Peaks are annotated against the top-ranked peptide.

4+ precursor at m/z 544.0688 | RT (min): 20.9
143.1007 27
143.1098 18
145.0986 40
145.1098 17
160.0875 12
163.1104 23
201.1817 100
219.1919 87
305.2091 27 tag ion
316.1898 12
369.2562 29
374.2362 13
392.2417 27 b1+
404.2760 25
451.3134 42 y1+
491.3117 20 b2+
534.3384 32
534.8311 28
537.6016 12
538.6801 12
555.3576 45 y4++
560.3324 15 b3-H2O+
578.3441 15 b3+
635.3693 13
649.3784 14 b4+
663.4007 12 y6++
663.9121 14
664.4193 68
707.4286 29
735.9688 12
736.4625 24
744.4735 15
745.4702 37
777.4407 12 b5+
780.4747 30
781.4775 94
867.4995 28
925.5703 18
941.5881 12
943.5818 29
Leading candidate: (itraq8)-SVSAQASEPEK(itraq8)K(itraq8) (confident)
Molecular formula: C73[13C]21H161N24[15N]3O30 | Error: -2.6 ppm | Matched intensity: 20% | Backbone bonds with an ion: 8 of 11 | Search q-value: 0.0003 | From protein: Uncharacterized protein (C7M84_024727, A0A423U081) | Order taken from the database: S7-E8, P9-K11

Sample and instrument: In terms of species, the sample is from Penaeus vannamei. Experimental condition: material: hepatopancreas; treatment: white spot syndrome virus infection; time: 12 h post infection. Digestion of the proteins employed trypsin. Recorded on Q Exactive HF.